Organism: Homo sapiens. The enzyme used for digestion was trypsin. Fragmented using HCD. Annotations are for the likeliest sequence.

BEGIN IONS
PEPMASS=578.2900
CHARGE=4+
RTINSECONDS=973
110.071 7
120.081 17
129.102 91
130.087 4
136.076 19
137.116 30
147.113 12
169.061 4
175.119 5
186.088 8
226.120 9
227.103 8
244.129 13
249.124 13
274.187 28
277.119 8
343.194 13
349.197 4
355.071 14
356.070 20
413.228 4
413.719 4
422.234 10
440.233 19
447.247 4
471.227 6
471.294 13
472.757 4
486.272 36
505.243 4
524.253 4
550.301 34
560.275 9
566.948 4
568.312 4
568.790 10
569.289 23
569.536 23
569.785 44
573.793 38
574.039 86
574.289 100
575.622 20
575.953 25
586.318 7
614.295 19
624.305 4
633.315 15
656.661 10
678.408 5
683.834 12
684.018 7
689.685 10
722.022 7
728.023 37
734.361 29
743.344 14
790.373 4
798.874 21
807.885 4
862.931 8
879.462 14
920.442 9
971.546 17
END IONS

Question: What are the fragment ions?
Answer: y1+ at 175.12, y2+ at 274.19, y4+ at 550.30, y7++ at 447.25, y9++ at 568.79, y10++ at 633.32, y11++ at 683.83, y12++ at 734.36, y13++ at 798.87, y14++ at 862.93, y14+++ at 575.62, y15++ at 920.44, y16+++ at 656.66, y17+++ at 689.69, y18+++ at 728.02, b2+ at 244.13, b3+ at 343.19, b4+ at 471.29, b5+ at 586.32, b7++ at 422.23, b8++ at 472.76, y9-NH3++ at 560.28, y10-H2O++ at 624.31, y13-NH3++ at 790.37, b2-H2O+ at 226.12, b2-NH3+ at 227.10, b5-H2O+ at 568.31, b5-NH3+ at 569.29, b6-NH3++ at 349.20, b7-H2O++ at 413.23, b7-NH3++ at 413.72, b14-H2O++ at 807.89, parent-H2O++++ at 573.79, parent-NH3++++ at 574.04, internal FE-CO at 249.12, internal FE at 277.12, F immonium at 120.08, parent-NH3++++ isotope at 574.29, y14+++ isotope at 575.95

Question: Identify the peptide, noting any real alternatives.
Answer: KDVKDKETTENENTKFEVR
Match confidence: 90%

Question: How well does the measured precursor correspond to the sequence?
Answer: The calculated value is m/z 578.2948, and the resulting error is -8.2 ppm.